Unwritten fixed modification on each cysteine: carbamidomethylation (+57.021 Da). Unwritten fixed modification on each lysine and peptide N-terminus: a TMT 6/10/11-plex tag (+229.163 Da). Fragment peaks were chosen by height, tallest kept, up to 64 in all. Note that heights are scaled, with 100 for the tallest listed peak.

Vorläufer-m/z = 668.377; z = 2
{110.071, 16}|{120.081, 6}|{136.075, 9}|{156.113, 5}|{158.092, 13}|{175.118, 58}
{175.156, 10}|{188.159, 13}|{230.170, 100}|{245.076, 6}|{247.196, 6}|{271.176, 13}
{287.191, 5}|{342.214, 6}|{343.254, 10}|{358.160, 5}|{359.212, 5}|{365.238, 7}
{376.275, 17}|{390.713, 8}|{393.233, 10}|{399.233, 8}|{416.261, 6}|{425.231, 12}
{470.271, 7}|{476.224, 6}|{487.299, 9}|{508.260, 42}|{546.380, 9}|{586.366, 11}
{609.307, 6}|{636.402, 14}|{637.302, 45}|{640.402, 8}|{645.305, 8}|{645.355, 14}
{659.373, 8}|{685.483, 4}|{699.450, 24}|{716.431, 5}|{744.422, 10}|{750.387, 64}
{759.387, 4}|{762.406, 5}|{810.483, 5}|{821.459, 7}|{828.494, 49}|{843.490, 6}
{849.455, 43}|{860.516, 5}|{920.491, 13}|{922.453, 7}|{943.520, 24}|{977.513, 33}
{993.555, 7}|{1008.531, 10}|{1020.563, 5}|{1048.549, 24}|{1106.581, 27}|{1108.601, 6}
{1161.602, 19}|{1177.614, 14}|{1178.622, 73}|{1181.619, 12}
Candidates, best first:
- YDELVAGALR	0.99
PTMs: only the fixed ones
Chemical formula: C57[13C]4H99N14[15N]O18
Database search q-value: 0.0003
Source protein: Nesprin-2 (Syne2, Q6ZWQ0)
Position in protein: 3252-3261
Assigned peaks: 136.075 [immonium Y] | 158.092 [y(1)-NH3] | 175.118 [y(1)] | 230.170 [whole tag] | 245.076 [internal-DE] | 271.176 [y(2)-NH3] | 342.214 [y(3)-NH3] | 358.160 [internal-DEL] | 365.238 [a(1)] | 393.233 [b(1)] | 399.233 [y(4)-NH3] | 416.261 [y(4)] | 470.271 [y(5)-NH3] | 487.299 [y(5)] | 508.260 [b(2)] | 586.366 [y(6)] | 609.307 [a(3)] | 637.302 [b(3)] | 659.373 [precursor-H2O 2+] | 699.450 [y(7)] | 750.387 [b(4)] | 810.483 [y(8)-H2O] | 821.459 [a(5)] | 828.494 [y(8)] | 849.455 [b(5)] | 920.491 [b(6)] | 943.520 [y(9)] | 977.513 [b(7)] | 1048.549 [b(8)]

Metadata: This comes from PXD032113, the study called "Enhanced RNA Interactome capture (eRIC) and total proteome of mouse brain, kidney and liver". This sample is of Mus musculus origin. Ex vivo enhanced RNA interactome capture (eRIC) was used to define the RNA-bound proteomes of mouse brain, kidney and liver, comparing UV-crosslinked organ cryosections with non-crosslinked controls and with the total proteome input. Conditions of this sample: strain: C57BL/6J; genotype: wild type. enzyme=trypsin. Measured on Orbitrap Fusion Lumos.